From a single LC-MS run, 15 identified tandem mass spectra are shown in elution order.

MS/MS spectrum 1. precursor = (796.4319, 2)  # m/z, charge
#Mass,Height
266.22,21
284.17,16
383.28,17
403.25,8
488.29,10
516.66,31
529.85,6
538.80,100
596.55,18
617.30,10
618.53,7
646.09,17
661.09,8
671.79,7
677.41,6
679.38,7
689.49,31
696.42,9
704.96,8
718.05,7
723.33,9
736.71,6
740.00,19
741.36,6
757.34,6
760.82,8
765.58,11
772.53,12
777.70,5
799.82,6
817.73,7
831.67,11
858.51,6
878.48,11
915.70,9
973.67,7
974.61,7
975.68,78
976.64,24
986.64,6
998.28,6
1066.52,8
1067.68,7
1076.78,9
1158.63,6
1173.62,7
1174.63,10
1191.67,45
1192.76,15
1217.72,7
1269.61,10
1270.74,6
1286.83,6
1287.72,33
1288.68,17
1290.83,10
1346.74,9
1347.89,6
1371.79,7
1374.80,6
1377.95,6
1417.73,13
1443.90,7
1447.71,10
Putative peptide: (ac)-ATSVDTPAK(itraq8)EAR
Posterior probability: 99%
Mods: acetylation on the N-terminus and an iTRAQ 8-plex tag on K9
Molecular formula: C60[13C]7H114N19[15N]O24
Monoisotopic mass: 1590.8520 Da
Cleavages seen: 10 of 11
Protein match: KRR1 small subunit processome component (Krr1, A6IGI0)
Peak assignments: y5 (878.48), y6 (975.68), y7 (1076.78), y7(2+) (538.80), y8 (1191.67), y8(2+) (596.55), y9 (1290.83), y9(2+) (646.09), y10 (1377.95), y10(2+) (689.49), y11(2+) (740.00), b6 (617.30), b9 (1217.72), b10 (1346.74), b11 (1417.73), y8-18 (1173.62), y8-17 (1174.63), b3-18 (284.17), b4-18 (383.28), b7-18 (696.42), a8 (757.34), a5 or y6(2+) (488.29), y6 isotope (976.64), y8 isotope (1192.76), b10 isotope (1347.89)

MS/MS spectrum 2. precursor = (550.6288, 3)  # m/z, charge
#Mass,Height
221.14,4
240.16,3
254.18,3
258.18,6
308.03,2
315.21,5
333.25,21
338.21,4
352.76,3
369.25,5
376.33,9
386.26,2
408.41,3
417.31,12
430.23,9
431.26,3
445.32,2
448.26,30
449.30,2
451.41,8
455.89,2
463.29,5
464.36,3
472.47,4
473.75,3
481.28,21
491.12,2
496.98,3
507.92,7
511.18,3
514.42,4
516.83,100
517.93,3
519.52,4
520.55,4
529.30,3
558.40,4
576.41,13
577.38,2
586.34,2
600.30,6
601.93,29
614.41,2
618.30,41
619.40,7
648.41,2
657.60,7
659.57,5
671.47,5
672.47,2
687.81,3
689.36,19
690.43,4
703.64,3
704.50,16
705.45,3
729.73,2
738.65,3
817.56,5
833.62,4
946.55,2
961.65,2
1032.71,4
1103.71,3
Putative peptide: (itraq8)-ASIQEQAAVDGTR
Posterior probability: 99%
Mods: an iTRAQ 8-plex tag on the N-terminus
Molecular formula: C61[13C]7H116N21[15N]O25
Monoisotopic mass: 1648.8687 Da
Cleavages seen: 10 of 12
Peak assignments: y3 (333.25), y4 (448.26), y6 (618.30), y7 (689.36), y8 (817.56), y9 (946.55), y9(2+) (473.75), b1 (376.33), b2 (463.29), b3 (576.41), b4 (704.50), b5 (833.62), b5(2+) (417.31), b6 (961.65), b6(2+) (481.28), b7 (1032.71), b7(2+) (516.83), b8 (1103.71), b9(2+) (601.93), y2-18 (258.18), y3-18 (315.21), y4-18 (430.23), b2-18 (445.32), b3-18 (558.40), y4 isotope (449.30), b3 isotope (577.38), y6 isotope (619.40), y7 isotope (690.43), b4 isotope (705.45)

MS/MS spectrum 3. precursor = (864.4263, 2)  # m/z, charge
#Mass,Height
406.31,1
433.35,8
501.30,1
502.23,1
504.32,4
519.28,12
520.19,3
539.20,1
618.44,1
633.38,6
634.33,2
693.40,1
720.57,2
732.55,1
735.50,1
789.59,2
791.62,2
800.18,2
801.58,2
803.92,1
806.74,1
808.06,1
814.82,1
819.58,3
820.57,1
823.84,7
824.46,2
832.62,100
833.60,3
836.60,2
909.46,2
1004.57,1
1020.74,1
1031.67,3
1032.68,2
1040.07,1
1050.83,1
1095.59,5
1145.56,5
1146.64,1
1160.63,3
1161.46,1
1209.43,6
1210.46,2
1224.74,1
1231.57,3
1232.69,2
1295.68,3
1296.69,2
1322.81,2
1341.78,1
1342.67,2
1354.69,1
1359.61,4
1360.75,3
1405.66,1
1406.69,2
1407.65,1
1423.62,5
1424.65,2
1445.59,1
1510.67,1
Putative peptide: (itraq8)-QAESVM(ox)QDLGSSR
Posterior probability: 99%
Mods: an iTRAQ 8-plex tag on the N-terminus and oxidation on M6
Molecular formula: C62[13C]7H118N21[15N]O27S
Monoisotopic mass: 1726.8463 Da
Cleavages seen: 5 of 12
Protein match: E3 ubiquitin-protein ligase TRIP12 (Trip12, F1LP64)
Peak assignments: y5 (519.28), y8 (909.46), y10 (1095.59), y12 (1295.68), b1 (433.35), b2 (504.32), b3 (633.38), b5 (819.58), y5 isotope (520.19), b5 isotope (820.57), y12 isotope (1296.69)

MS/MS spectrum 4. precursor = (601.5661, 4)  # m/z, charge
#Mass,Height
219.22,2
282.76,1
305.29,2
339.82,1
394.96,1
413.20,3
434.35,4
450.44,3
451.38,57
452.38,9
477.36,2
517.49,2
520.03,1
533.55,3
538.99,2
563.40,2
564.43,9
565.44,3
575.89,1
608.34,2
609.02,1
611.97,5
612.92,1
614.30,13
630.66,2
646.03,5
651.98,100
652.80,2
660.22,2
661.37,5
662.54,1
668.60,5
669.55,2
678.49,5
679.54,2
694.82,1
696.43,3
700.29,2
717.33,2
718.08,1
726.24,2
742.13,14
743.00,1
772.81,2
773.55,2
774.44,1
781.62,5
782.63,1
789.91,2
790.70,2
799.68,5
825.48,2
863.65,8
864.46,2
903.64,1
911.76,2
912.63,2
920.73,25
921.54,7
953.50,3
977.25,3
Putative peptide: (itraq8)-EM(ox)DEQIRLM(ox)DQNLK(itraq8)
Posterior probability: 99%
Mods: an iTRAQ 8-plex tag on the N-terminus, oxidation on M2, oxidation on M9 and an iTRAQ 8-plex tag on K14
Molecular formula: C86[13C]14H171N27[15N]2O34S2
Monoisotopic mass: 2402.2395 Da
Cleavages seen: 9 of 13
Protein match: Tropomyosin alpha-3 chain (Tpm3, Q63610)
Peak assignments: y1 (451.38), y2 (564.43), y3 (678.49), b3 (696.43), b5 (953.50), b7(2+) (611.97), b8(2+) (668.60), b9(2+) (742.13), b10(2+) (799.68), b11(2+) (863.65), b12(2+) (920.73), y1 isotope (452.38), y2 isotope (565.44), y3 isotope (679.54)

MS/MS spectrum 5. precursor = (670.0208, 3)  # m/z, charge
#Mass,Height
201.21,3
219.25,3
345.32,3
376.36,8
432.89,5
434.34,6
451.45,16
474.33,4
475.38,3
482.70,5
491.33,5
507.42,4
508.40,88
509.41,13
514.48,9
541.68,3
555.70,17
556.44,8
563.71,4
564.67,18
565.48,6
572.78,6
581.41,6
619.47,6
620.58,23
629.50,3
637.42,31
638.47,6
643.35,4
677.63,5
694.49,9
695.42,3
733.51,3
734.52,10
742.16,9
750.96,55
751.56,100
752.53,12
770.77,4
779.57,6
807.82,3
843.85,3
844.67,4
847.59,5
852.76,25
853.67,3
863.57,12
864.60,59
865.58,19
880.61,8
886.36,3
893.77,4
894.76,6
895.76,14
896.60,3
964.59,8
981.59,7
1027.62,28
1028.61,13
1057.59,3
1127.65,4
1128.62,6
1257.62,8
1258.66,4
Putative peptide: (itraq8)-EM(ox)LGLYTENEGK(itraq8)
Posterior probability: 99%
Mods: an iTRAQ 8-plex tag on the N-terminus, oxidation on M2 and an iTRAQ 8-plex tag on K12
Molecular formula: C73[13C]14H142N20[15N]2O29S
Monoisotopic mass: 2007.0444 Da
Cleavages seen: 8 of 11
Protein match: Heat shock 70 kDa protein 4 (Hspa4, O88600)
Peak assignments: y1 (451.45), y2 (508.40), y3 (637.42), y5 (880.61), y6 (981.59), y7(2+) (572.78), b2 (581.41), b3 (694.49), b5 (864.60), b6 (1027.62), b6(2+) (514.48), b7 (1128.62), b10(2+) (750.96), y3-18 (619.47), y4-17 (734.52), y5-17 (863.57), b10-18(2+) (742.16), y4(2+) or b4(2+) (376.36), b7(2+) or y7-17(2+) (564.67), b8-18(2+) or y8-18(2+) (620.58), y4 or b4 (751.56), y2 isotope (509.41), y3 isotope (638.47), b3 isotope (695.42), b5 isotope (865.58), b6 isotope (1028.61)

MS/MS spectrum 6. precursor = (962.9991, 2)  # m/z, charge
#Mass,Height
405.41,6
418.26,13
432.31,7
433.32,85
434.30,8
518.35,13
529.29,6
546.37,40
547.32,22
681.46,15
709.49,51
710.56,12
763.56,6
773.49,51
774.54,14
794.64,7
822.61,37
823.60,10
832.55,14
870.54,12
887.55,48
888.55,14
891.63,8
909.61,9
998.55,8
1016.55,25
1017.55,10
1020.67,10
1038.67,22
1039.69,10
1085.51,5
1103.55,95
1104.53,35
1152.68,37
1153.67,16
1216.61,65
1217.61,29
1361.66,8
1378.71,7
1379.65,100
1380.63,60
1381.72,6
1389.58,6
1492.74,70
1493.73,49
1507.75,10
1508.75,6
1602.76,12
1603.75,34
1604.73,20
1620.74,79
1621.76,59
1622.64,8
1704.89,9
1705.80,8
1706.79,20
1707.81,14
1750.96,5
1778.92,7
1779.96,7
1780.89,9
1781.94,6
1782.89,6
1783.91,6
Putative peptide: (itraq8)-QIYLSENPEETAAR
Posterior probability: 99%
Mods: an iTRAQ 8-plex tag on the N-terminus
Molecular formula: C76[13C]7H133N22[15N]O29
Monoisotopic mass: 1923.9845 Da
Cleavages seen: 10 of 13
Protein match: Adaptor protein, phosphotyrosine interacting with PH domain and leucine zipper 1 (Appl1, A0ABK0M7T7)
Peak assignments: y4 (418.26), y5 (547.32), y7 (773.49), y8 (887.55), y9 (1016.55), y10 (1103.55), y11 (1216.61), y12 (1379.65), y13 (1492.74), b1 (433.32), b2 (546.37), b3 (709.49), b4 (822.61), b5 (909.61), b6 (1038.67), b7 (1152.68), b9 (1378.71), b10 (1507.75), b13 (1750.96), y8-17 (870.54), y9-18 (998.55), y10-18 (1085.51), b5-18 (891.63), b6-18 (1020.67), a1 (405.41), a2 (518.35), a3 (681.46), a4 (794.64), y12-18 or b9-17 (1361.66), b1 isotope (434.30), b3 isotope (710.56), y7 isotope (774.54), b4 isotope (823.60), y8 isotope (888.55), y9 isotope (1017.55), b6 isotope (1039.69), y10 isotope (1104.53), b7 isotope (1153.67), y11 isotope (1217.61), y12 isotope (1380.63), y13 isotope (1493.73), b10 isotope (1508.75)

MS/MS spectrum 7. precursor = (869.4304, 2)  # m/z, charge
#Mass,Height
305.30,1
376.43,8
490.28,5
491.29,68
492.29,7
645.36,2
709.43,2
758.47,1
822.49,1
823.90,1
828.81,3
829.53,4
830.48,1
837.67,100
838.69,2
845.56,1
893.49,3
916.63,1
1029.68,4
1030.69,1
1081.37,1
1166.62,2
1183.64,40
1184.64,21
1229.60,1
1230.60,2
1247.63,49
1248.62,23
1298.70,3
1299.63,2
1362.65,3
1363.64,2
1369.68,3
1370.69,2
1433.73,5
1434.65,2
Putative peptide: (itraq8)-ADPQEAINC(cam)LM(ox)R
Posterior probability: 90%
Mods: an iTRAQ 8-plex tag on the N-terminus, carbamidomethylation on C9 and oxidation on M11
Molecular formula: C64[13C]7H120N21[15N]O24S2
Monoisotopic mass: 1736.8492 Da
Cleavages seen: 4 of 11
Protein match: Alpha-soluble NSF attachment protein (Napa, P54921)
Peak assignments: y5 (709.43), y7 (893.49), y10 (1247.63), y11 (1362.65), b1 (376.43), b2 (491.29), b7 (1029.68), y10-18 (1229.60), b2 isotope (492.29), b7 isotope (1030.69), y10 isotope (1248.62), y11 isotope (1363.64)

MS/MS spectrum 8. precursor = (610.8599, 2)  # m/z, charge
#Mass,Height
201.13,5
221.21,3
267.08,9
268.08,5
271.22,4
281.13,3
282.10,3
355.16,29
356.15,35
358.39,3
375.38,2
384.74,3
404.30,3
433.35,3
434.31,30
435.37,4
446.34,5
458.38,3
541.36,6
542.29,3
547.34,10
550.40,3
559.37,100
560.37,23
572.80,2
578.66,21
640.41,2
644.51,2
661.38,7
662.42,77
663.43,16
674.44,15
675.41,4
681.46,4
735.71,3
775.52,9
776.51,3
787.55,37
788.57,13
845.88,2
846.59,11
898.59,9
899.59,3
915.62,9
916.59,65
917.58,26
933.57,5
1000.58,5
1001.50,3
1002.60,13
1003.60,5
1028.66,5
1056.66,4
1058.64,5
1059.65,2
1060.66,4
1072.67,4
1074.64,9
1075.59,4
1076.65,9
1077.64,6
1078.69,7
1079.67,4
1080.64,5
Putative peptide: (itraq8)-ELDLASLR
Posterior probability: 99%
Mods: an iTRAQ 8-plex tag on the N-terminus
Molecular formula: C46[13C]7H93N14[15N]O17
Monoisotopic mass: 1219.7079 Da
Cleavages seen: 6 of 7
Protein match: Retinol dehydrogenase 14 (Rdh14, A6HAN7)
Peak assignments: y3 (375.38), y4 (446.34), y5 (559.37), y6 (674.44), y7 (787.55), b1 (434.31), b2 (547.34), b3 (662.42), b4 (775.52), b5 (846.59), b6 (933.57), y5-18 (541.36), b3-18 (644.51), b6-18 (915.62), b7-18 (1028.66), b1 isotope (435.37), y5 isotope (560.37), b3 isotope (663.43), y6 isotope (675.41), b4 isotope (776.51), y7 isotope (788.57)

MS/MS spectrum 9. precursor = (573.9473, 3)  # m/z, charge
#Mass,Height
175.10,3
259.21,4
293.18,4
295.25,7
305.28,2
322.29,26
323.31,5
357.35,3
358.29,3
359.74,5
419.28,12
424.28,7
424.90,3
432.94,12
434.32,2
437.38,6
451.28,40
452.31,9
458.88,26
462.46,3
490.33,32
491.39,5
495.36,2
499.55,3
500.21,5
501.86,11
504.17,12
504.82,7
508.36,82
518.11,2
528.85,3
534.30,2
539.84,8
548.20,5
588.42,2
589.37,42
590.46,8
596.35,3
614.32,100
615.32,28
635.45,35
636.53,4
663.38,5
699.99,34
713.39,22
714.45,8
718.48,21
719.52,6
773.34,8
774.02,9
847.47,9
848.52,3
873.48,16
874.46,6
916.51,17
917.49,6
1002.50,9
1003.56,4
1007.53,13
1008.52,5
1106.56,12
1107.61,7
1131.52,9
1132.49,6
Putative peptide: (itraq8)-NAVEEC(cam)VYEFR
Posterior probability: 99%
Mods: an iTRAQ 8-plex tag on the N-terminus and carbamidomethylation on C6
Molecular formula: C68[13C]7H114N19[15N]O24S
Monoisotopic mass: 1718.8241 Da
Cleavages seen: 10 of 10
Protein match: Heat shock protein 105 kDa (Hsph1, Q66HA8)
Peak assignments: y1 (175.10), y2 (322.29), y3 (451.28), y4 (614.32), y5 (713.39), y5(2+) (357.35), y6 (873.48), y6(2+) (437.38), y7 (1002.50), y7(2+) (501.86), y8 (1131.52), b1 (419.28), b2 (490.33), b3 (589.37), b4 (718.48), b5 (847.47), b5(2+) (424.28), b6 (1007.53), b6(2+) (504.17), b7 (1106.56), b8(2+) (635.45), b9(2+) (699.99), b10(2+) (773.34), y2-17 (305.28), y3-17 (434.32), y4-18 (596.35), b6-18(2+) (495.36), y3 isotope (452.31), b2 isotope (491.39), b3 isotope (590.46), y4 isotope (615.32), y5 isotope (714.45), b4 isotope (719.52), b5 isotope (848.52), y6 isotope (874.46), y7 isotope (1003.56), b6 isotope (1008.52), b7 isotope (1107.61), y8 isotope (1132.49)

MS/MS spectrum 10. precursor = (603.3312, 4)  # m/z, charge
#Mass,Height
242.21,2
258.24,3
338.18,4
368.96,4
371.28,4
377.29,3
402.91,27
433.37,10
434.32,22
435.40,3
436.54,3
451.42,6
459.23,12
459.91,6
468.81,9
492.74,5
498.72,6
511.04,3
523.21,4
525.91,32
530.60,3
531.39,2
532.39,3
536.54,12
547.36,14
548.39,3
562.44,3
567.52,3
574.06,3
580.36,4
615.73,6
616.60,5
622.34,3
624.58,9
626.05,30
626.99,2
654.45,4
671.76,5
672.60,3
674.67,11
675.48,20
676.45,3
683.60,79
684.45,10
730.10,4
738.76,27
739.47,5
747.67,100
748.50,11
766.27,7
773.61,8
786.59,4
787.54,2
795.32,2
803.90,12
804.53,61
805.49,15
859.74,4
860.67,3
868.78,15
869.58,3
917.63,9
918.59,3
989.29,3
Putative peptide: (itraq8)-ELQELQDSLNAEREK(itraq8)
Posterior probability: 99%
Mods: an iTRAQ 8-plex tag on the N-terminus and an iTRAQ 8-plex tag on K15
Molecular formula: C88[13C]14H172N28[15N]2O36
Monoisotopic mass: 2409.2961 Da
Cleavages seen: 13 of 14
Protein match: Nucleoprotein TPR (Tpr, F1MA98)
Peak assignments: y1 (451.42), y2 (580.36), y5(2+) (468.81), y6(2+) (525.91), y8(2+) (626.05), y9(2+) (683.60), y10(2+) (747.67), y11(2+) (803.90), y11(3+) (536.54), y12(2+) (868.78), y14(2+) (989.29), b1 (434.32), b2 (547.36), b3 (675.48), b4 (804.53), b4(2+) (402.91), b5 (917.63), b8(2+) (624.58), b11(2+) (773.61), y2-18 (562.44), y9-18(2+) (674.67), b4-18 (786.59), y1-18 or y4(2+) (433.37), b1 isotope (435.40), b2 isotope (548.39), b3 isotope (676.45), b4 isotope (805.49)

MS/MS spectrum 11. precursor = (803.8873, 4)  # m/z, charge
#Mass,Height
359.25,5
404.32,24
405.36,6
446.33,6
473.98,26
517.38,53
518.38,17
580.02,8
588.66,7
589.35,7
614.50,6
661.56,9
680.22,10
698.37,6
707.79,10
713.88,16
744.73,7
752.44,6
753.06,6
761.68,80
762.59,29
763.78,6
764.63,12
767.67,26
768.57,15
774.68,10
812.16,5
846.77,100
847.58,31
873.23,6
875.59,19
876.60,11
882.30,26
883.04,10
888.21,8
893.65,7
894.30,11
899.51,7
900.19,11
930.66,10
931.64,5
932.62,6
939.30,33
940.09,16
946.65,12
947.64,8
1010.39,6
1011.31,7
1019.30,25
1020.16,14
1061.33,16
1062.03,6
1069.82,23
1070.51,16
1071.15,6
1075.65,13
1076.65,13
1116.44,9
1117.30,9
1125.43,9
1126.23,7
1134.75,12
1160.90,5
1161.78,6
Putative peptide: (itraq8)-VLPFNAETC(cam)NATGPDLEFSM(ox)HDGTIR
Posterior probability: 99%
Mods: an iTRAQ 8-plex tag on the N-terminus, carbamidomethylation on C9 and oxidation on M20
Molecular formula: C131[13C]7H214N37[15N]O46S2
Monoisotopic mass: 3211.5221 Da
Cleavages seen: 14 of 25
Protein match: WD repeat domain 47 (Wdr47, G3V9M3)
Peak assignments: y4 (446.33), y6 (698.37), y8 (932.62), y11(2+) (661.56), y13(2+) (767.67), y15(2+) (846.77), y16(2+) (882.30), y17(2+) (939.30), y18(2+) (1019.30), y19(2+) (1069.82), b1 (404.32), b2 (517.38), b3 (614.50), b5 (875.59), b7 (1075.65), b4 or b11(2+) (761.68), b6 or b15(2+) (946.65), b1 isotope (405.36), b2 isotope (518.38), b5 isotope (876.60)

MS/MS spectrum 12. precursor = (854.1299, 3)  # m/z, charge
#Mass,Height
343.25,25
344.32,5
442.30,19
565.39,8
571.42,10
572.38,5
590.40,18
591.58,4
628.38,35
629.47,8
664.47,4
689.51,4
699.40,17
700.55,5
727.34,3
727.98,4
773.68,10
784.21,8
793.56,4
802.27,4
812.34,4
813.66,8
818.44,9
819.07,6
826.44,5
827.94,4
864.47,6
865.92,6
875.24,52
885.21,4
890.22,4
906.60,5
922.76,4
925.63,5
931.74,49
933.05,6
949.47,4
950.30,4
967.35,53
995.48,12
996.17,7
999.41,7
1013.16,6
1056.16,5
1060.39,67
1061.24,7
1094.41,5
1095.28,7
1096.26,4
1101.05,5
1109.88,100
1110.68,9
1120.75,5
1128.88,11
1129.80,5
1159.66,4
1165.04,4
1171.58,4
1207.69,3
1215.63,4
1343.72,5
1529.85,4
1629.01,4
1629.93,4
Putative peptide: (itraq8)-TALPTSGSSTGELELLAGEVPAR
Posterior probability: 99%
Mods: an iTRAQ 8-plex tag on the N-terminus
Molecular formula: C103[13C]7H186N29[15N]O39
Monoisotopic mass: 2559.3699 Da
Cleavages seen: 11 of 22
Protein match: Epsin-1 (Epn1, O88339)
Peak assignments: y3 (343.25), y4 (442.30), y5 (571.42), y6 (628.38), y7 (699.40), y8 (812.34), y9 (925.63), y14(2+) (727.98), y16 (1629.01), b3 (590.40), b10 (1207.69), b14(2+) (818.44), b15(2+) (875.24), b16(2+) (931.74), b17(2+) (967.35), b18(2+) (995.48), b19(2+) (1060.39), b20(2+) (1109.88), b3 isotope (591.58), y6 isotope (629.47), y7 isotope (700.55), y16 isotope (1629.93)

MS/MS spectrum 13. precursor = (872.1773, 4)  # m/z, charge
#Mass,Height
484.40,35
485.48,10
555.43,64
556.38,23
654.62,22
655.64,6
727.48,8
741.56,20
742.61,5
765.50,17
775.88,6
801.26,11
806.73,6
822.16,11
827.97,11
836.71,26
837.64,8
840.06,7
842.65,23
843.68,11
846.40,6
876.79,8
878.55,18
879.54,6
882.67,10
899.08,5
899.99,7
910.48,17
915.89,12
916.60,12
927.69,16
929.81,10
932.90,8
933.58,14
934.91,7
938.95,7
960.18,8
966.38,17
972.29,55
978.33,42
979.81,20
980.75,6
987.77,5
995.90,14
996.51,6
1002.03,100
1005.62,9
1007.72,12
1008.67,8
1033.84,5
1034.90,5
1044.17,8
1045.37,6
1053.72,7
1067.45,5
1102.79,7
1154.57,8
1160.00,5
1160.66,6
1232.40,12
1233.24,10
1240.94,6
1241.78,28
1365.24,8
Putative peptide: (itraq8)-NQAFIEM(ox)STEEAANTM(ox)VNYYTSVAPVLR
Posterior probability: 90%
Mods: an iTRAQ 8-plex tag on the N-terminus, oxidation on M7 and oxidation on M16
Molecular formula: C144[13C]7H237N38[15N]O51S2
Monoisotopic mass: 3484.6797 Da
Cleavages seen: 13 of 27
Protein match: Polypyrimidine tract-binding protein 1 (Ptbp1, Q00438)
Peak assignments: y4 (484.40), y5 (555.43), y6 (654.62), y7 (741.56), y8 (842.65), y9 (1005.62), b4 (765.50), b5 (878.55), b6 (1007.72), b7 (1154.57), b8 (1241.78), b15(2+) (979.81), b17(2+) (1102.79), y16-18(2+) (899.08), b16-18(2+) (1044.17), b19-18(2+) (1232.40), y4 isotope (485.48), y5 isotope (556.38), y6 isotope (655.64), y7 isotope (742.61), y8 isotope (843.68), b5 isotope (879.54), b6 isotope (1008.67)

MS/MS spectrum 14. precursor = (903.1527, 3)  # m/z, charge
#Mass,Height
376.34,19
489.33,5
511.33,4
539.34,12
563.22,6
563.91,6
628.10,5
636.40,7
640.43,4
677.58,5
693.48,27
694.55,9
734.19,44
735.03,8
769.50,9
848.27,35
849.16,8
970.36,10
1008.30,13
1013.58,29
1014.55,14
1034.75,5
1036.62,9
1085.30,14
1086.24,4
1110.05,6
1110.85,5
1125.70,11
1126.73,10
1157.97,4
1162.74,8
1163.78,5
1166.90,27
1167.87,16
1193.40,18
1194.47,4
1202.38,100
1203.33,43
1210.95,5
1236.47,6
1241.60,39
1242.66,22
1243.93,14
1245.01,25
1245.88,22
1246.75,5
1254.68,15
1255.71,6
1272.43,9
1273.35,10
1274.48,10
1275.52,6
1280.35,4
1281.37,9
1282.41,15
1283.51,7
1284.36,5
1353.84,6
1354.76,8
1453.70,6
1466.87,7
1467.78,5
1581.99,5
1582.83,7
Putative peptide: (itraq8)-AYTEEDLDLVEK(itraq8)GFSNLR
Posterior probability: 99%
Mods: an iTRAQ 8-plex tag on the N-terminus and an iTRAQ 8-plex tag on K12
Molecular formula: C106[13C]14H191N29[15N]2O39
Monoisotopic mass: 2706.4326 Da
Cleavages seen: 14 of 17
Protein match: C-1-tetrahydrofolate synthase, cytoplasmic (Mthfd1, P27653)
Peak assignments: y4 (489.33), y5 (636.40), y6 (693.48), y7 (1125.70), y8 (1254.68), y8(2+) (628.10), y9 (1353.84), y9(2+) (677.58), y10 (1466.87), y10(2+) (734.19), y11 (1581.99), y12(2+) (848.27), y14(2+) (970.36), y15(2+) (1034.75), y16(2+) (1085.30), y17(2+) (1166.90), b1 (376.34), b2 (539.34), b3 (640.43), b4 (769.50), b6 (1013.58), b8 (1241.60), b9 (1354.76), b10 (1453.70), b11 (1582.83), b12(2+) (1008.30), b13(2+) (1036.62), b14(2+) (1110.05), b16(2+) (1210.95), a2 (511.33), y6 isotope (694.55), b6 isotope (1014.55), b8 isotope (1242.66), y8 isotope (1255.71), y10 isotope (1467.78)

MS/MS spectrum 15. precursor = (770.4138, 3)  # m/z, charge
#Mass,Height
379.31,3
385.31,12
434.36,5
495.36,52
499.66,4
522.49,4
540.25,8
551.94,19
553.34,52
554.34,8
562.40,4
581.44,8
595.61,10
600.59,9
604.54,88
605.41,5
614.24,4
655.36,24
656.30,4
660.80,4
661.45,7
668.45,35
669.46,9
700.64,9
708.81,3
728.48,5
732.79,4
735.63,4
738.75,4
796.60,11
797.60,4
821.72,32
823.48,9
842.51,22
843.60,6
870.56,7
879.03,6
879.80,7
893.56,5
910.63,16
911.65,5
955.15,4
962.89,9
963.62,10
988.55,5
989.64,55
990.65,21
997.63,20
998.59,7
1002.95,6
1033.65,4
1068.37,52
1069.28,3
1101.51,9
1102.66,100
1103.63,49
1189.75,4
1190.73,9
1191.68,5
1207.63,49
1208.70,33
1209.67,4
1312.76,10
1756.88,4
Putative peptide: (itraq8)-EFFNFLPLSNQDPAPIR
Posterior probability: 99%
Mods: an iTRAQ 8-plex tag on the N-terminus
Molecular formula: C101[13C]7H161N26[15N]O29
Monoisotopic mass: 2308.2159 Da
Cleavages seen: 14 of 16
Protein match: Propionyl-CoA carboxylase beta chain, mitochondrial (Pccb, A6I2G1)
Peak assignments: y3 (385.31), y5 (553.34), y6 (668.45), y7 (796.60), y8 (910.63), y9 (997.63), y9(2+) (499.66), y11 (1207.63), y11(2+) (604.54), y12(2+) (660.80), b1 (434.36), b2 (581.44), b3 (728.48), b4 (842.51), b5 (989.64), b5(2+) (495.36), b6 (1102.66), b6(2+) (551.94), b7(2+) (600.59), b8 (1312.76), b9(2+) (700.64), b11(2+) (821.72), b12 (1756.88), b12(2+) (879.03), b14(2+) (962.89), b16(2+) (1068.37), y8-17 (893.56), y11-18 (1189.75), y11-17 (1190.73), y11-18(2+) (595.61), y5 isotope (554.34), y6 isotope (669.46), y7 isotope (797.60), b4 isotope (843.60), y8 isotope (911.65), b5 isotope (990.65), y9 isotope (998.59), b6 isotope (1103.63), y11-17 isotope (1191.68), y11 isotope (1208.70)

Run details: The biological material was derived from Rattus rattus. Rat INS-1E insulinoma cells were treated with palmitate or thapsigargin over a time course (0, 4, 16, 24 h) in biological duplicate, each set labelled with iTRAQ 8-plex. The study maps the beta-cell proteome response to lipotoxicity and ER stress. Sample details: material: INS-1E insulinoma cells; strain: INS-1E. Protease: trypsin. Measured on LTQ Orbitrap Velos (CID). Low-resolution MS/MS; allow 0.5 m/z on fragment masses.